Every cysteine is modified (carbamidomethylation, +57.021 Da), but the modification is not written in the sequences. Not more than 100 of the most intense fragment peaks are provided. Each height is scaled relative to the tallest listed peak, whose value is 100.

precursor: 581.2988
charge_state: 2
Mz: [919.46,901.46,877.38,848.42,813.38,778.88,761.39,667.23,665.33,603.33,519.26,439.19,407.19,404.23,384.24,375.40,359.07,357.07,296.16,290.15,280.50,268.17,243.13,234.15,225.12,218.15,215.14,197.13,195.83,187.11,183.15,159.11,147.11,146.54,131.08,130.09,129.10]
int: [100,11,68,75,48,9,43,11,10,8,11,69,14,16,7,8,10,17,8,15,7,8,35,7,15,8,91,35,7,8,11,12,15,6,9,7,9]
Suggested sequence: ELASGTQAWAK (prob. 99%)
Mods: none
Elemental formula: C51H80N14O17
Theoretical neutral mass: 1160.5826 Da
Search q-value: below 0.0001
Measured neutral mass: 1160.583 Da
Peaks accounted for: 129.10 y1-H2O+ | 130.09 y1-NH3+ | 147.11 y1+ | 215.14 a2+ | 218.15 y2+ | 225.12 b2-H2O+ | 243.13 b2+ | 296.16 b3-H2O+ | 404.23 y3+ | 603.33 y5+ | 761.39 y7+ | 848.42 y8+ | 901.46 y9-H2O+ | 919.46 y9+

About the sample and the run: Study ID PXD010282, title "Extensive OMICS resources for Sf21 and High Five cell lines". Species listed for the study: Spodoptera frugiperda and Trichoplusia ni. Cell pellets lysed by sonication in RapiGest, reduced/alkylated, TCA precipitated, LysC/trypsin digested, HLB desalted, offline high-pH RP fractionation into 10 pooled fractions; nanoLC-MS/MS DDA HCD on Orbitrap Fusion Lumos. Experimental condition: strain: High Five; material: cells; extract: tryptic peptides, high pH reversed-phase prefractionated; method: MaxQuant Andromeda peak list, HCD FTMS. The sample was digested using trypsin. Processing: isotope clusters collapsed and converted to charge 1; other peaks left as measured.